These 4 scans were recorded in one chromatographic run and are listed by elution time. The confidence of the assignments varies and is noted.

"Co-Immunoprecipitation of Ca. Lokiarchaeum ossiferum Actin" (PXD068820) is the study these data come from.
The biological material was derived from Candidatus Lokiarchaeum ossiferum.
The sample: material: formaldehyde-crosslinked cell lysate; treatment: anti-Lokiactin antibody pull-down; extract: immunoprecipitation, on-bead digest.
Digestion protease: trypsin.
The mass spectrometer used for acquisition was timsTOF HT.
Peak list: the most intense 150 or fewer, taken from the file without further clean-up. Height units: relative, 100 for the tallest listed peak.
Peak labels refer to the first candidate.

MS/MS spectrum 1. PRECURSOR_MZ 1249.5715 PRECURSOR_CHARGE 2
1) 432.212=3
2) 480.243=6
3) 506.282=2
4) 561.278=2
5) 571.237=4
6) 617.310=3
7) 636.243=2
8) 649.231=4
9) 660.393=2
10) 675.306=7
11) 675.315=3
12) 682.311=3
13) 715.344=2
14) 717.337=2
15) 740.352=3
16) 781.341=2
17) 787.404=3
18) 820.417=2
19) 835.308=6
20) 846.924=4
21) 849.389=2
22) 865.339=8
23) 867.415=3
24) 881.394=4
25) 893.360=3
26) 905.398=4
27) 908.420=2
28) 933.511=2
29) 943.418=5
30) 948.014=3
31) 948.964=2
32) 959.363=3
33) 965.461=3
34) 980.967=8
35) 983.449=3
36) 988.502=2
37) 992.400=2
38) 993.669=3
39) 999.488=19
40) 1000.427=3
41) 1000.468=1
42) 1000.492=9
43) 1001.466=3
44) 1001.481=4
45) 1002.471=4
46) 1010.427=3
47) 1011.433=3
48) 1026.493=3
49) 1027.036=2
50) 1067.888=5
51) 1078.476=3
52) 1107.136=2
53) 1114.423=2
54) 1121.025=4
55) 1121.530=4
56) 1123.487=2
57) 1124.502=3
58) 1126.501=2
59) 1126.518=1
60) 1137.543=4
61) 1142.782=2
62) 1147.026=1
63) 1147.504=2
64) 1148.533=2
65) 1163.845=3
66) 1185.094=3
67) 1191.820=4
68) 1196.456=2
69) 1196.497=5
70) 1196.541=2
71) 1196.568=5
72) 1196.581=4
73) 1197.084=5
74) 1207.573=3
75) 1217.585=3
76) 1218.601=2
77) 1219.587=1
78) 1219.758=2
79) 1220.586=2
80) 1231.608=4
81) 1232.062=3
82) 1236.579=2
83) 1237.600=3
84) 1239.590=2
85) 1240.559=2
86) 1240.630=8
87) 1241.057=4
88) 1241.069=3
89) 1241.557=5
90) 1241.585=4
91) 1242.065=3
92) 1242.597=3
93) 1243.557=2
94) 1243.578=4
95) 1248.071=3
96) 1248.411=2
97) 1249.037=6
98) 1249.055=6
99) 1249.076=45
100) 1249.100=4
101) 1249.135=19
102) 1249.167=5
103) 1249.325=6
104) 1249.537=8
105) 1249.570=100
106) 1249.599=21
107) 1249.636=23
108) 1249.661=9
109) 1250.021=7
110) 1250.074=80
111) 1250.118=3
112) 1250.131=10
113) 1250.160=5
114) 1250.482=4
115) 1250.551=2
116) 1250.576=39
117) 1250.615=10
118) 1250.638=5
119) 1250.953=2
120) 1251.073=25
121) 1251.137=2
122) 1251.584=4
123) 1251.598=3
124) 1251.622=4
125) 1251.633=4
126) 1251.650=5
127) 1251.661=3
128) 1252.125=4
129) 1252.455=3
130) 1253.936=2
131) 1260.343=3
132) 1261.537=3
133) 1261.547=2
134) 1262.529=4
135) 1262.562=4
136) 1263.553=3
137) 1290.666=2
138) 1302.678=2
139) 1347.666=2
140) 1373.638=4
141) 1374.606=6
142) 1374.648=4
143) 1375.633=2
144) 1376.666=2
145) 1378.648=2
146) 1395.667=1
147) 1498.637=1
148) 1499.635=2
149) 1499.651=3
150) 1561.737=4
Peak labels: y3 432.212, y5 675.306, y8 999.488, y10 1261.547, y11 1374.606, b5 571.237, b7 881.394, b8 1010.427, b9 1123.487, b10 1236.579, b8-H2O 992.400, parent-NH3^2+ 1240.559, y8 isotope 1000.492, b8 isotope 1011.433, parent-NH3^2+ isotope 1241.057, parent-NH3^2+ isotope 1241.069, parent-NH3^2+ 2nd isotope 1241.557, parent-NH3^2+ 3rd isotope 1242.065
Possible identities: {"EQQNAFYEILN[Deamidated]M[Oxidation]PNLNEEQR via the M+1 peak": 0.40}

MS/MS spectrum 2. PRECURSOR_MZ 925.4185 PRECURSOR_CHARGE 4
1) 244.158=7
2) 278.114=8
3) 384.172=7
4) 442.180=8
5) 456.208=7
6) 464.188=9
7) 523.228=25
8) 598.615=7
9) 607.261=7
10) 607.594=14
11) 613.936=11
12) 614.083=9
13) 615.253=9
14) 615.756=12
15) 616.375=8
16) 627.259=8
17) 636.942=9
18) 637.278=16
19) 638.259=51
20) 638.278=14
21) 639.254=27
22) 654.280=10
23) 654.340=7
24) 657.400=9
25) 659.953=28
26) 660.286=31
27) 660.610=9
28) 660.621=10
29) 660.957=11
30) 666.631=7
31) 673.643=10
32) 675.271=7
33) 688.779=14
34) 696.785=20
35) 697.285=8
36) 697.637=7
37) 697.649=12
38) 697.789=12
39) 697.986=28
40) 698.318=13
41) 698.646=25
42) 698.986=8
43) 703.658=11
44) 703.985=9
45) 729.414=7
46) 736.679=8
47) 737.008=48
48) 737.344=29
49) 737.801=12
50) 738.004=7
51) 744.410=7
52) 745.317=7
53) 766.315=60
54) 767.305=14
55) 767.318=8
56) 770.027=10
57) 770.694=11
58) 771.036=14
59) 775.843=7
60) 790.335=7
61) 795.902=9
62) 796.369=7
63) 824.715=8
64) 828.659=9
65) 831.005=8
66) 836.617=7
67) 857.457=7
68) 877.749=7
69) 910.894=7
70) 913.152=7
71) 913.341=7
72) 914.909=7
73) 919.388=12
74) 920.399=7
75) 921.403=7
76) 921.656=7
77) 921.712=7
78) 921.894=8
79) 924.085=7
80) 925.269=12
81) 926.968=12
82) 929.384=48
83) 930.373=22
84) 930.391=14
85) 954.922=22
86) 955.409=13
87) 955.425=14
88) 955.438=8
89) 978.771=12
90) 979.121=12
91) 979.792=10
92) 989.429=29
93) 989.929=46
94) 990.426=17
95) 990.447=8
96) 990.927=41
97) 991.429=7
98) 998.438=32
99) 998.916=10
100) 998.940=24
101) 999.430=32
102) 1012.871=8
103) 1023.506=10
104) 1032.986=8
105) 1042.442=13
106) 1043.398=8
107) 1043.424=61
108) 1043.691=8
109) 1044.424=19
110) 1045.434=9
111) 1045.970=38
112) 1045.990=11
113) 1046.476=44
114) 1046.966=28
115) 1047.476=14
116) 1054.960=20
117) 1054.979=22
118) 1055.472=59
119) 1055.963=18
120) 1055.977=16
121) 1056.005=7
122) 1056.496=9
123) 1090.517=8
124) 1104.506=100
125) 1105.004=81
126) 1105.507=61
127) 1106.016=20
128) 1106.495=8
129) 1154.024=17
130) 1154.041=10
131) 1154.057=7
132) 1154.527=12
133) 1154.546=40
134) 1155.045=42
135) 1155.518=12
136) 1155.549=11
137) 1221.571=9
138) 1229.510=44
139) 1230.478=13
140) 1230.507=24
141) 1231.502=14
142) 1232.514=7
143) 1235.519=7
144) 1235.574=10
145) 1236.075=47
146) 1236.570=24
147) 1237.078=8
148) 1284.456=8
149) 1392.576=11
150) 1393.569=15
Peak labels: y4 523.228, y5 638.259, y6 766.315, y7 929.384, y8 1043.424, y9 1229.510, y9^2+ 615.253, y10 1392.576, y10^2+ 696.785, b3 442.180, b11^2+ 675.271, b17^2+ 919.388, b18^2+ 954.922, b18^3+ 636.942, b19^2+ 998.438, b20^2+ 1054.979, b20^3+ 703.658, b21^2+ 1104.506, b21^3+ 736.679, b22^2+ 1154.041, b23^2+ 1235.574, y11-NH3^2+ 737.801, b13-H2O^2+ 745.317, b19-H2O^2+ 989.429, b20-H2O^2+ 1045.970, int. YWNY 627.259, y9^2+ isotope 615.756, b18^3+ isotope 637.278, y10^2+ isotope 697.285, y10^2+ 2nd isotope 697.789, y6 isotope 767.318, y7 isotope 930.391, b18^2+ isotope 955.425, b19-H2O^2+ isotope 989.929, b19-H2O^2+ 2nd isotope 990.426, b19^2+ isotope 998.940, y8 isotope 1044.424, y8 2nd isotope 1045.434, b20-H2O^2+ isotope 1046.476, b21^2+ isotope 1105.004, b21^2+ 2nd isotope 1105.507, b21^2+ 3rd isotope 1106.016, y9 isotope 1230.507, y9 2nd isotope 1231.502, y9 3rd isotope 1232.514, y10 isotope 1393.569
Possible identities: {"MYFLTAHHC[Carbamidomethyl]GMGTASTAASIVVYWNYQN[Deamidated]STC[Carbamidomethyl]R": 0.65, "MYFLTAHHC[Carbamidomethyl]GMGTASTAASIVVYWNYQ[Deamidated]NSTC[Carbamidomethyl]R": 0.25}
The site of the modification is ambiguous.

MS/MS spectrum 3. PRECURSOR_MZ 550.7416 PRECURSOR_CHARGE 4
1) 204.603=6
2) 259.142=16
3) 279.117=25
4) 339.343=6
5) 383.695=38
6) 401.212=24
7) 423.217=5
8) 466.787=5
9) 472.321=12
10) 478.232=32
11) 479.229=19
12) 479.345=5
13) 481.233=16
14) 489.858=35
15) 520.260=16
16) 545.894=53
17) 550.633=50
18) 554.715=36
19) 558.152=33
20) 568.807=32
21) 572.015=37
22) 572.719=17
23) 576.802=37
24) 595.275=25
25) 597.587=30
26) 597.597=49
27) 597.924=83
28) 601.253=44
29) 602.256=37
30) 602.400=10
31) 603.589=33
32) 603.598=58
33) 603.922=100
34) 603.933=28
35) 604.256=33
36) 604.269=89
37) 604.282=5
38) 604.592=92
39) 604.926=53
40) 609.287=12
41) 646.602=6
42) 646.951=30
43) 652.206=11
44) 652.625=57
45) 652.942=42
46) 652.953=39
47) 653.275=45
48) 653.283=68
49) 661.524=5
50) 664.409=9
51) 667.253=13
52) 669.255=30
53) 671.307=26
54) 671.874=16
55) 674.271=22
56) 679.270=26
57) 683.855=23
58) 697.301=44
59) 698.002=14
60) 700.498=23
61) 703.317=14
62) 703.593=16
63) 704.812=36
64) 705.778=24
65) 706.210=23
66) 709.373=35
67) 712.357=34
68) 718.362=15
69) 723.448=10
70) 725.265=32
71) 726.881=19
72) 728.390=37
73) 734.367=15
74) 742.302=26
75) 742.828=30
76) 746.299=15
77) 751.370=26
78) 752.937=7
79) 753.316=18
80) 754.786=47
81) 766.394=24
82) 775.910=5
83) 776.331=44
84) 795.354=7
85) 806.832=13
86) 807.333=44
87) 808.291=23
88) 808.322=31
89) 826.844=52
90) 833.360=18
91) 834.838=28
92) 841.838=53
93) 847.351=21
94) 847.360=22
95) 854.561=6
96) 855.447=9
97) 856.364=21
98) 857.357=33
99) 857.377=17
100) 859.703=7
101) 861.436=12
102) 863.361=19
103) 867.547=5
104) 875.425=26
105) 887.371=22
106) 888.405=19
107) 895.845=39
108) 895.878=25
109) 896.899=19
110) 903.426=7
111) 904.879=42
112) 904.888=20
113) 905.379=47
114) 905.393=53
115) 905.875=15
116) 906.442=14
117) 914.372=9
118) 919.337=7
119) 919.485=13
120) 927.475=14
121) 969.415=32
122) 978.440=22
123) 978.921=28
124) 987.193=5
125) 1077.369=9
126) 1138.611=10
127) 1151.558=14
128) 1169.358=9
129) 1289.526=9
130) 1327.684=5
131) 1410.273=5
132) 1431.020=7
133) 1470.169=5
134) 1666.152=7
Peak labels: y4 478.232, y5 609.287, y6 795.354, y8 1077.369, y10 1289.526, y12^2+ 742.302, y13^2+ 806.832, y14^2+ 856.364, y15^2+ 904.888, y15^3+ 603.598, y16^2+ 978.440, y16^3+ 652.625, b12^2+ 703.317, y14-H2O^2+ 847.351, y15-H2O^2+ 895.878, y16-H2O^2+ 969.415, b15-H2O^2+ 888.405, y15^3+ isotope 603.933
Possible identities: {"LMFPVEHGVIEDWMAMEK plus a calcium ion in place of two protons (+37.947 Da), site not determined": 0.35}

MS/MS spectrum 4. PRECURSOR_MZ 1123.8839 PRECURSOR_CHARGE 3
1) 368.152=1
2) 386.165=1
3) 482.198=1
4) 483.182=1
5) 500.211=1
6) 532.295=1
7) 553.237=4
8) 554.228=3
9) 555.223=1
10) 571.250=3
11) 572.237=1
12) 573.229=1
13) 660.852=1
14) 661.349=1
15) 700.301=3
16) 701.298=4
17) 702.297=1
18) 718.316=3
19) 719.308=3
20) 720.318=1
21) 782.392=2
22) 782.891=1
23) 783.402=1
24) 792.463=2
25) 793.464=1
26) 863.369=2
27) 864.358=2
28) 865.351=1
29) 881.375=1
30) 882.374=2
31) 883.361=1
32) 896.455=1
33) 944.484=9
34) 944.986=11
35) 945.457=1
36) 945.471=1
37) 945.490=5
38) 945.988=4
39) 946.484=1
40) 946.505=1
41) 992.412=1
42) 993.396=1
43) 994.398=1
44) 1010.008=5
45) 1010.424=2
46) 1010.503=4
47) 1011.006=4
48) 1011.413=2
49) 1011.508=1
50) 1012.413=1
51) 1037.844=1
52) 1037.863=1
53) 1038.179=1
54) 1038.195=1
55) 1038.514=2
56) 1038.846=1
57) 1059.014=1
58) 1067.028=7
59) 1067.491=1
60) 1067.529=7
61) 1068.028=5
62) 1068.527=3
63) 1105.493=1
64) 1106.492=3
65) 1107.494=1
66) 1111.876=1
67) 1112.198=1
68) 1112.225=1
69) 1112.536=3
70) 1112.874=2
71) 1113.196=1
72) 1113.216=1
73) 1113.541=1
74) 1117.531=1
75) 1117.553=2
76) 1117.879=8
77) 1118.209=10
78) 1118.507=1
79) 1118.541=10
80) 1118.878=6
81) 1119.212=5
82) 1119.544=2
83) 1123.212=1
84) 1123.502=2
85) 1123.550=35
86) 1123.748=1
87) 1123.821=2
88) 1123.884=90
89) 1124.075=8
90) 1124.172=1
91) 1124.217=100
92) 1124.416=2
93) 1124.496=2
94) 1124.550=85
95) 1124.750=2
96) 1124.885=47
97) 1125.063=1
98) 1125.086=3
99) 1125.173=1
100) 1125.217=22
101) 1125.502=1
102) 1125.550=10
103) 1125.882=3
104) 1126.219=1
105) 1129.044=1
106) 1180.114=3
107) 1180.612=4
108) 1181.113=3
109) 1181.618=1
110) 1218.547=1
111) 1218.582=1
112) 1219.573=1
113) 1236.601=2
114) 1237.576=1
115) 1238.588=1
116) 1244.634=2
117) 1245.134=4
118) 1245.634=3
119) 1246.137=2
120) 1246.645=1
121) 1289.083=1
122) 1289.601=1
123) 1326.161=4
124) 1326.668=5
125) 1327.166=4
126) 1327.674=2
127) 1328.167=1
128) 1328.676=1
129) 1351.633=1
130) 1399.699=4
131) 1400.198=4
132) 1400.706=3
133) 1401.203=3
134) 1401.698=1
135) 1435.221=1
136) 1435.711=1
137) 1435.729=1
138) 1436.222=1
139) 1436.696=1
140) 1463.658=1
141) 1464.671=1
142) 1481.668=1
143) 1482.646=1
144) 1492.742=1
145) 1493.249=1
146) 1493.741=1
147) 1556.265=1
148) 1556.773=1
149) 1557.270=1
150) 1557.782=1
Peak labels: y7 792.463, y9^2+ 532.295, y11^2+ 660.852, y13^2+ 782.392, y16^2+ 944.484, y17^2+ 1010.008, y18^2+ 1067.028, y20^2+ 1180.114, y21^2+ 1244.634, y22^2+ 1326.161, y23^2+ 1399.699, y24^2+ 1435.221, y26^2+ 1556.265, y26^3+ 1037.844, b3 386.165, b4 500.211, b5 571.250, b6 718.316, b7 881.375, b8 1010.424, b10 1236.601, b12 1481.668, b21^2+ 1289.083, b3-H2O 368.152, b4-H2O 482.198, b4-NH3 483.182, b5-H2O 553.237, b5-NH3 554.228, b6-H2O 700.301, b6-NH3 701.298, b7-H2O 863.369, b7-NH3 864.358, b8-H2O 992.412, b8-NH3 993.396, b9-H2O 1105.493, b9-NH3 1106.492, b10-H2O 1218.582, b10-NH3 1219.573, b12-H2O 1463.658, b12-NH3 1464.671, parent-H2O^3+ 1117.553, parent-NH3^3+ 1117.879, parent^3+ 1123.550, y11^2+ isotope 661.349, b6-NH3 isotope 702.297, y13^2+ isotope 782.891, y7 isotope 793.464, b7 isotope 882.374, y16^2+ isotope 944.986, y16^2+ 2nd isotope 945.490, y16^2+ 3rd isotope 945.988, b8-NH3 isotope 994.398, y17^2+ isotope 1010.503, y17^2+ 2nd isotope 1011.006, y17^2+ 3rd isotope 1011.508, y26^3+ isotope 1038.179, y26^3+ 2nd isotope 1038.514, y26^3+ 3rd isotope 1038.846, y18^2+ isotope 1067.529, y18^2+ 2nd isotope 1068.028, y18^2+ 3rd isotope 1068.527, b9-NH3 isotope 1107.494, parent-NH3^3+ isotope 1118.209, parent-NH3^3+ 2nd isotope 1118.541, parent-NH3^3+ 3rd isotope 1118.878, parent^3+ isotope 1123.884, parent^3+ 2nd isotope 1124.217, parent^3+ 3rd isotope 1124.550, y20^2+ isotope 1180.612, y20^2+ 2nd isotope 1181.113, y20^2+ 3rd isotope 1181.618, y21^2+ isotope 1245.134, y21^2+ 2nd isotope 1245.634, y21^2+ 3rd isotope 1246.137, y22^2+ isotope 1326.668, y22^2+ 2nd isotope 1327.166, y22^2+ 3rd isotope 1327.674, y23^2+ isotope 1400.198, y23^2+ 2nd isotope 1400.706, y23^2+ 3rd isotope 1401.203, y24^2+ isotope 1435.711, y24^2+ isotope 1435.729, y24^2+ 2nd isotope 1436.222, y26^2+ isotope 1556.773, y26^2+ 2nd isotope 1557.270, y26^2+ 3rd isotope 1557.782
Possible identities: {"EQQNAFYEILNMPNLNEEQRN[Deamidated]GFIQSLK via the M+1 peak": 0.90}